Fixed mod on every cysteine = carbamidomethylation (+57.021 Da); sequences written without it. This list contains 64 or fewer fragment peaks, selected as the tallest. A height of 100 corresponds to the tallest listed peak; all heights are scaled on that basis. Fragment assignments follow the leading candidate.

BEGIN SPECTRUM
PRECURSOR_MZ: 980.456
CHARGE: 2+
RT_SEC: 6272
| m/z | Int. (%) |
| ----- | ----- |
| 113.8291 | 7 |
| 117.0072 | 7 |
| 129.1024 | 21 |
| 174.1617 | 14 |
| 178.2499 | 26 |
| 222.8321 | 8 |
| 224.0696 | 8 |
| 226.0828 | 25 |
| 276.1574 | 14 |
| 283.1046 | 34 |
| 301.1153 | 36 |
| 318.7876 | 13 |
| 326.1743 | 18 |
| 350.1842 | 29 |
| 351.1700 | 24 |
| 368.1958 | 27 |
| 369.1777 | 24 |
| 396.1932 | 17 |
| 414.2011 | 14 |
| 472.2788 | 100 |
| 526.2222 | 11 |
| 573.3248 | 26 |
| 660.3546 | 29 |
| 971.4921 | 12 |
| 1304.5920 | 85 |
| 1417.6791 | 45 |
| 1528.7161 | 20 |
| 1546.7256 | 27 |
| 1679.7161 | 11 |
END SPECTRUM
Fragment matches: 276.1574 [y2 +EK], 472.2788 [y4 +PV], 573.3248 [y5 +T], 660.3546 [y6 +S], 1304.5920 [y12], 1417.6791 [y13 +I], 1546.7256 [y14 +E], 301.1153 [b3 +ENG], 414.2011 [b4 +I], 129.1024 [y1-18], 1528.7161 [y14-18], 226.0828 [b2-18], 283.1046 [b3-18], 396.1932 [b4-18], 526.2222 [b5-17], 326.1743 [internal PVE]
Shortlist:
1) ENGIEIGDEDDLSTPVEK (confidence 0.90)
Modifications: none; Elemental formula: C81H130N20O36; Protein match: Aspartate--tRNA ligase, cytoplasmic (dars-1, Q03577); Neutral mass: 1958.897 Da

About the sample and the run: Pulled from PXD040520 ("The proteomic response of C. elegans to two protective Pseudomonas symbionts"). The material is from Caenorhabditis elegans. Sample conditions: material: whole body; genotype: wild type; treatment: Escherichia coli OP50 (control); time: 12 h post L4 (young adult); medium: peptone-free medium plates. Digested with trypsin. Mass spectrometer: Orbitrap Fusion Lumos. Fragmentation method: HCD.